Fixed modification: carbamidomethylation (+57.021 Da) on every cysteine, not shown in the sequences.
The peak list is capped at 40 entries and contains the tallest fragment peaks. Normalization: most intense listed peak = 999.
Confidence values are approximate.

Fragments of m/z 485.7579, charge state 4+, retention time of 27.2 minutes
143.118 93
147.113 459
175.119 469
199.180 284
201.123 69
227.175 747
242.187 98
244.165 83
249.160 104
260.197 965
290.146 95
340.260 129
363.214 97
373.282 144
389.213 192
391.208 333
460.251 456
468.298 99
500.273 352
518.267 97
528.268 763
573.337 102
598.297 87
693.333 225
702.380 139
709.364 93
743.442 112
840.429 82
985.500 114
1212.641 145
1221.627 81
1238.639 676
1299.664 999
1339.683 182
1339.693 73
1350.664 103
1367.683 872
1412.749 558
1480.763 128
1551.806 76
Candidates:
1. RYAHLSARPADEIAVDR | near certain
Molecular formula: C83H134N28O26
Theoretical neutral mass: 1939.0024 Da
Bonds covered: 11 of 16
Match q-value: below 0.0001
Observed mass: 1939.002 Da
Stretches of unproven order: R1-A3, A7-R8, P9-D11
Matched peaks:
143.118 93 unassigned
147.113 459 unassigned
175.119 469 y1
199.180 284 unassigned
201.123 69 internal LS
227.175 747 unassigned
242.187 98 unassigned
244.165 83 unassigned
249.160 104 unassigned
260.197 965 unassigned
290.146 95 y2
340.260 129 unassigned
363.214 97 a3
373.282 144 unassigned
389.213 192 y3
391.208 333 b3
460.251 456 y4
468.298 99 unassigned
500.273 352 a4
518.267 97 unassigned
528.268 763 b4
573.337 102 y5
598.297 87 unassigned
693.333 225 unassigned
702.380 139 y6
709.364 93 unassigned
743.442 112 unassigned
840.429 82 unassigned
985.500 114 y9
1212.641 145 y11
1221.627 81 unassigned
1238.639 676 b11
1299.664 999 y12
1339.683 182 a12
1339.693 73 unassigned
1350.664 103 b12-17
1367.683 872 b12
1412.749 558 y13
1480.763 128 b13
1551.806 76 b14

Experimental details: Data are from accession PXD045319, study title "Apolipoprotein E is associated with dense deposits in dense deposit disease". The sample under study is from Homo sapiens. Recorded for this sample: material: laser-microdissected glomeruli (FFPE kidney biopsy); clinical group: C3 glomerulonephritis. Proteolytic enzyme: trypsin.